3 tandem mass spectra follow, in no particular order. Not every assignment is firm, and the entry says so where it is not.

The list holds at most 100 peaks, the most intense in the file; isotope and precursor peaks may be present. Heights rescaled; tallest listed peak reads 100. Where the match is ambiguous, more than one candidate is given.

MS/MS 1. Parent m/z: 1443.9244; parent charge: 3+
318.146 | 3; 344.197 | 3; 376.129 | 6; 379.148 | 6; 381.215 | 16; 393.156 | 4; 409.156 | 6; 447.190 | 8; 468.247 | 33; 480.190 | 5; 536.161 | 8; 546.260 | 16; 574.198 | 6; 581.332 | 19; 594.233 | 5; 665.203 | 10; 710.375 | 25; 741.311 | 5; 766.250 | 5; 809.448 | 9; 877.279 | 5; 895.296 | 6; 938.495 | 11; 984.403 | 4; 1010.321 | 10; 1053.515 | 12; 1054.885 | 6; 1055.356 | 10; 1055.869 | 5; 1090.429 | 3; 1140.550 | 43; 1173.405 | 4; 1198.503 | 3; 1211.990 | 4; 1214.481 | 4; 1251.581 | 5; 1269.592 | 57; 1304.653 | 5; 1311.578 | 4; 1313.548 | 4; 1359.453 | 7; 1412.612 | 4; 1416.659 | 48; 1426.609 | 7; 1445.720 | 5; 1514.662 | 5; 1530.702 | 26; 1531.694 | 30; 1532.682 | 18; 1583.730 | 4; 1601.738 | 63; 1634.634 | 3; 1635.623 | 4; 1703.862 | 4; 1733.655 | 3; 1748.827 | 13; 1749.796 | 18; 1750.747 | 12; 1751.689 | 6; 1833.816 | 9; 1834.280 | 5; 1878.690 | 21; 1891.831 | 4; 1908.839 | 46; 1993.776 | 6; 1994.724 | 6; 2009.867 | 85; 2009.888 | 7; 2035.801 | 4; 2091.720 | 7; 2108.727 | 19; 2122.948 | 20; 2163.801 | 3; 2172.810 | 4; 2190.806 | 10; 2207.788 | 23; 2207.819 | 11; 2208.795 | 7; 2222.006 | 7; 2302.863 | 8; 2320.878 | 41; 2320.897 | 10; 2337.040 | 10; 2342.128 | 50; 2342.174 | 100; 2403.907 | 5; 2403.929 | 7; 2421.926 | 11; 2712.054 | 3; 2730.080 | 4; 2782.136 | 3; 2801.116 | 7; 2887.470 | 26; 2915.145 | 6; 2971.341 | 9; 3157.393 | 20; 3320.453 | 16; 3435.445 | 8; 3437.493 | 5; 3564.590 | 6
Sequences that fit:
  TC[Carbamidomethyl]NC[Carbamidomethyl]ETEDYGEKFDEN[Deamidated]DVITC[Carbamidomethyl]FANFESDEVELSYAK - 0.90
Mods: carbamidomethylation on C2, carbamidomethylation on C4, deamidation on N16 and carbamidomethylation on C21; Monoisotopic mass: 4328.7508 Da; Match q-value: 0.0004; From protein: Heterogeneous nuclear ribonucleoprotein U (HNRNPU, Q00839)
Annotated peaks: 376.129 b3; 379.148 internal C[Carbamidomethyl]FA; 381.215 y3; 409.156 internal TC[Carbamidomethyl]F; 468.247 y4; 480.190 internal TC[Carbamidomethyl]FA; 536.161 b4; 581.332 y5; 665.203 b5; 710.375 y6; 766.250 b6; 809.448 y7; 877.279 b7-H2O; 895.296 b7; 938.495 y8; 1010.321 b8; 1053.515 y9; 1054.885 b17²⁺; 1140.550 y10; 1251.581 y11-H2O; 1269.592 y11; 1359.453 b11; 1416.659 y12; 1530.702 y13; 1531.694 y13+i; 1583.730 y14-H2O; 1601.738 y14; 1634.634 b13; 1635.623 b13+i; 1748.827 y15; 1878.690 b15; 1891.831 y16-NH3; 1908.839 y16; 2009.888 y17; 2091.720 b17-NH3; 2108.727 b17; 2122.948 y18; 2190.806 b18-NH3; 2207.788 b18; 2208.795 b18+i; 2302.863 b19-H2O; 2320.878 b19; 2337.040 y20; 2403.929 b20-H2O; 2421.926 b20; 2971.341 y25; 3157.393 y27; 3320.453 y28; 3435.445 y29

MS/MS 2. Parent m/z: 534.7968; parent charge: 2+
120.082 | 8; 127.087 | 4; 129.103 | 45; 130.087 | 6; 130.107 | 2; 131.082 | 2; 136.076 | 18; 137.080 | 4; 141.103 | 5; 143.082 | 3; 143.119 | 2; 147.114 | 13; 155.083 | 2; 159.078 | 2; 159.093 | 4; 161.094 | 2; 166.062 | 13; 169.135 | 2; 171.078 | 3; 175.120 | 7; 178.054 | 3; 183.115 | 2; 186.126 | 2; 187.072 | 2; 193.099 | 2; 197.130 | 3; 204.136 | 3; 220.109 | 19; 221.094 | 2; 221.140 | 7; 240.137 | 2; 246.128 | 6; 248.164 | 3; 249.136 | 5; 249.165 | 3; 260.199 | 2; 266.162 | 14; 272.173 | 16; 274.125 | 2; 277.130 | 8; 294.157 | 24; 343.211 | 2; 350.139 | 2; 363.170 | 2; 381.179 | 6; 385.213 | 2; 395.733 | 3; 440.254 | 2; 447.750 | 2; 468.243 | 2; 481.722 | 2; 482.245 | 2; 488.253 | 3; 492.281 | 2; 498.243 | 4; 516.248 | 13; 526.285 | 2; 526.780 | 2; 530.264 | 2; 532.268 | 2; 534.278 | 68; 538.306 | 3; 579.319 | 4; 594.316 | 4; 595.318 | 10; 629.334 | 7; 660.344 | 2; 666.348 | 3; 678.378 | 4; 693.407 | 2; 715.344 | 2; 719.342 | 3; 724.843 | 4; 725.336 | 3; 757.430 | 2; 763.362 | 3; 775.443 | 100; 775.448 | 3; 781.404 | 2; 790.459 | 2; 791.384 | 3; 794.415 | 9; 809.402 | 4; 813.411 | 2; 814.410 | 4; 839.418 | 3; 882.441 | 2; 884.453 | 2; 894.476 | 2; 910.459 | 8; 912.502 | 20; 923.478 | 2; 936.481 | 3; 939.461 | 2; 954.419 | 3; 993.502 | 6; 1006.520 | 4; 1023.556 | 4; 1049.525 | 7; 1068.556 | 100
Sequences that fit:
  [Carbamidomethyl]-VHPVSTMIK - 0.85
  something else - 0.15
Mods: carbamidomethylation on the N-terminus; Monoisotopic mass: 1067.5798 Da; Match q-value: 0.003; From protein: L-lactate dehydrogenase A chain (LDHA, P00338)
Annotated peaks: 129.103 a1; 130.087 y1-NH3; 130.107 a1+i; 147.114 y1; 260.199 y2; 266.162 a2; 294.157 b2; 447.750 y8-H2O²⁺; 516.248 internal PVSTM; 526.285 precursor-NH3²⁺; 579.319 y5; 629.334 internal PVSTMI; 660.344 b6-H2O; 757.430 y7-H2O; 775.443 y7; 781.404 a7; 791.384 b7-H2O; 809.402 b7; 912.502 y8

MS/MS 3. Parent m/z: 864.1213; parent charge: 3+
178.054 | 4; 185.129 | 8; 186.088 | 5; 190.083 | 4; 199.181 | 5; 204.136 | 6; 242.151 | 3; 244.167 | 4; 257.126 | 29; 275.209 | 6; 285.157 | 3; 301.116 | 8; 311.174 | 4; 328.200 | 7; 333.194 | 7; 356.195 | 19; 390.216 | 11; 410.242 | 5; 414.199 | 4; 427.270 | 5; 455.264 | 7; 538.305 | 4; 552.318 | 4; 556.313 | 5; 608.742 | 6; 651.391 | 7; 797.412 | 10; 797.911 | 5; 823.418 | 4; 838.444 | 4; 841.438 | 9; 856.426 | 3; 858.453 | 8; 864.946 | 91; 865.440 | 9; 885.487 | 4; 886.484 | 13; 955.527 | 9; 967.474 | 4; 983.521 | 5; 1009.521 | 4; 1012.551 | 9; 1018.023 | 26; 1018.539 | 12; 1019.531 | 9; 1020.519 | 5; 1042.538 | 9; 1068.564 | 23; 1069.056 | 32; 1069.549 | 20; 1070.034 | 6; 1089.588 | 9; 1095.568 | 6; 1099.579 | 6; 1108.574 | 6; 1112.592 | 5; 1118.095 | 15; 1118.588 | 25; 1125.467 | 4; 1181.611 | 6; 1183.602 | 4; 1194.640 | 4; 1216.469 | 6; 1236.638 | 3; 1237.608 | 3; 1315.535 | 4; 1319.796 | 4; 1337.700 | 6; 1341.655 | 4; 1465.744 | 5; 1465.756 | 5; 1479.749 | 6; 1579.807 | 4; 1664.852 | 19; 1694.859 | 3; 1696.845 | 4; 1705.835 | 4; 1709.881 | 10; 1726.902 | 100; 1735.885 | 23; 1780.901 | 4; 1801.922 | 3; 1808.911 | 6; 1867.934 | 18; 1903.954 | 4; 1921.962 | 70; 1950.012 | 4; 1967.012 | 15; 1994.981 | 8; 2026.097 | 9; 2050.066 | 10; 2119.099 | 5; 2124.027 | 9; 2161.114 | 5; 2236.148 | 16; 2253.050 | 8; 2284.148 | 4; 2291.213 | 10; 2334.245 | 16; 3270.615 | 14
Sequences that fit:
  AGQVVTIWAAGAGATHSPPTDLVWK[Carbamidomethyl] - 0.65
  AGQVVTIWAAGAGATHSPPTD[Carbamidomethyl]LVWK - 0.05
  something else - 0.30
Annotated peaks for the leading candidate: 186.088 internal GAG; 204.136 y1; 257.126 b3; 285.157 internal GQV; 328.200 a4; 356.195 b4; 390.216 y2; 427.270 a5; 455.264 b5; 538.305 b6-H2O; 556.313 b6; 651.391 b7-H2O; 797.412 y15²⁺; 797.911 y15²⁺+i; 838.444 b18²⁺; 858.453 precursor-NH3³⁺; 1009.521 y19-NH3²⁺; 1012.551 y8; 1018.023 y19²⁺; 1042.538 b22-H2O²⁺; 1068.564 y20²⁺; 1099.579 y9; 1108.574 b12-NH3; 1118.095 y21²⁺; 1118.588 y21²⁺+i; 1236.638 y10; 1337.700 y11; 1465.744 y13; 1664.852 y16; 1735.885 y17; 1903.954 y18-H2O; 1921.962 y18; 2119.099 y20-NH3; 2334.245 y22

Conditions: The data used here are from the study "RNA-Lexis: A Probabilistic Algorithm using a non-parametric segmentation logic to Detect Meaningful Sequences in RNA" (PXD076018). Sample origin: Homo sapiens. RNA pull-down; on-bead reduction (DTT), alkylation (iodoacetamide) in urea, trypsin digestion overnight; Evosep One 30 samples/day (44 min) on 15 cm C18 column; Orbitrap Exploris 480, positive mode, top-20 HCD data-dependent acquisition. The proteins underwent trypsin digestion. Instrument used: Orbitrap Exploris 480. Fragments with a clear isotope pattern were recalculated as singly charged ions.